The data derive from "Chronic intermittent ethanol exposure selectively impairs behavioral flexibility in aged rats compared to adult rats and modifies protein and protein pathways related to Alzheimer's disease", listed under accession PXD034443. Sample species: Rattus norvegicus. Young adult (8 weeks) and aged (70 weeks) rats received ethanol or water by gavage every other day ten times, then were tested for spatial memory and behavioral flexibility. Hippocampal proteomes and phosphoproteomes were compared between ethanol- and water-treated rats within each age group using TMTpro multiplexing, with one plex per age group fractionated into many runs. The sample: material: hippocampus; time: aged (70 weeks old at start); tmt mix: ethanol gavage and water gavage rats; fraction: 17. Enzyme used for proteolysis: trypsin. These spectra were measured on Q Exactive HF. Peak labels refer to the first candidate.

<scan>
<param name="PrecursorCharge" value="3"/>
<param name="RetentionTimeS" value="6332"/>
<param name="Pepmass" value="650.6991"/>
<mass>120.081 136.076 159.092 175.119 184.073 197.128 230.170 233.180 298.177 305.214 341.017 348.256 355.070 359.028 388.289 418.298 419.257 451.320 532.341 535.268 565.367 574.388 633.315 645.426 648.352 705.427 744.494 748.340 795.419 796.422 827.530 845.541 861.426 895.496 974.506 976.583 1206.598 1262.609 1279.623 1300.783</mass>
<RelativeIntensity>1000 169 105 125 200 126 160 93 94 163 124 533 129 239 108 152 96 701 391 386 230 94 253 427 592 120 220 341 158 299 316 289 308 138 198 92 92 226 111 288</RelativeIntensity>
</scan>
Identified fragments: y1 (175.119) | y5 (633.315) | y6 (748.340) | y7 (861.426) | y8 (974.506) | y10 (1206.598) | b1 (419.257) | b2 (532.341) | b3 (645.426) | b4 (744.494) | b5 (845.541) | b6 (976.583) | b5-H2O (827.530) | whole tag (305.214)
Leading candidate: [TMTpro]-NLLVTMLIDQLC[Carbamidomethyl]GR
P(correct): 99%
Other candidates: n/a
Elemental formula: C78[13C]7H149N21[15N]2O24S2
Calculated mass: 1949.0763 Da
Matched intensity: 33%
Cleavages seen: 10 of 13
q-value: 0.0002
Stretches of unproven order: Q10-G13